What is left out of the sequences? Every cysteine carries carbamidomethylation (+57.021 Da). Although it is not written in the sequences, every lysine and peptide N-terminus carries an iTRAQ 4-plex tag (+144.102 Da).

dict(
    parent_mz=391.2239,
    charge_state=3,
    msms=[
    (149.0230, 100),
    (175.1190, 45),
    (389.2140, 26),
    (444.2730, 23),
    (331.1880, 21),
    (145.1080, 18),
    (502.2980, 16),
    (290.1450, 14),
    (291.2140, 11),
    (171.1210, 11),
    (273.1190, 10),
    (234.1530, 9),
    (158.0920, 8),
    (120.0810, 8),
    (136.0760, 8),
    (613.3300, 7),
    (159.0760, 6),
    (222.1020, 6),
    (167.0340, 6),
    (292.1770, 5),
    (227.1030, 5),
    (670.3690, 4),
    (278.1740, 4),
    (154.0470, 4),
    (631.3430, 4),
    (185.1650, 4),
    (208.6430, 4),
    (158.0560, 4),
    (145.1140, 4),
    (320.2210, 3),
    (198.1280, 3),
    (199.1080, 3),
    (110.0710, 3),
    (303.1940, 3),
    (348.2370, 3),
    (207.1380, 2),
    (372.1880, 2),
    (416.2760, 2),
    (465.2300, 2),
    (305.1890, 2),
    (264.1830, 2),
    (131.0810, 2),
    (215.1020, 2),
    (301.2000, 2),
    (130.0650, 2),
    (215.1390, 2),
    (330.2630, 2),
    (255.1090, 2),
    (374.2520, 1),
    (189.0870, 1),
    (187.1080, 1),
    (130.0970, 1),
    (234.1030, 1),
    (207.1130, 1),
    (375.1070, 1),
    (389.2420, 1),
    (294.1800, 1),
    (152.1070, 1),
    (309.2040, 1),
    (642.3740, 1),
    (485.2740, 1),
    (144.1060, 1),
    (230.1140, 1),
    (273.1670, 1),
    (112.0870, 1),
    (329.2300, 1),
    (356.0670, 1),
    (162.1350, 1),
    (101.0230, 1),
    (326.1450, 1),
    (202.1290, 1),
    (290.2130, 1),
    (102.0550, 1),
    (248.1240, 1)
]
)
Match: WLPELVDR
Est. probability: 0.99
Other possibilities: none close
Calculated monoisotopic mass: 1170.6519 Da; Error: -1.7 ppm; Share of listed intensity explained: 47%; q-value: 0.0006; Protein: Methylmalonate-semialdehyde/malonate-semialdehyde dehydrogenase [acylating], mitochondrial (Aldh6a1, Q9EQ20); Species: Mus musculus; Measured neutral mass: 1170.650 Da; Residues the ladder does not order: none
Labelled peaks:
| m/z | ion |
|---|---|
| 102.0550 | imm E |
| 112.0870 | imm R-NH3 |
| 145.1080 | cleaved tag |
| 158.0920 | y1-NH3 |
| 175.1190 | y1 |
| 187.1080 | int. VD-CO |
| 199.1080 | int. PE-CO |
| 215.1020 | int. VD |
| 227.1030 | int. PE |
| 273.1190 | y2-NH3 |
| 290.1450 | y2 |
| 303.1940 | a1 |
| 331.1880 | b1 |
| 372.1880 | y3-NH3 |
| 389.2140 | y3 |
| 416.2760 | a2 |
| 444.2730 | b2 |
| 485.2740 | y4-NH3 |
| 502.2980 | y4 |
| 613.3300 | y5-H2O |
| 631.3430 | y5 |
| 642.3740 | a4 |
| 670.3690 | b4 |

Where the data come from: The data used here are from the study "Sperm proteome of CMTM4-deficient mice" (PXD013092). In terms of species, the sample is from Mus musculus. The sample: material: sperm; itraq mix: Cmtm4 knockout and wild type. The digestion used trypsin. Spectra from Q Exactive.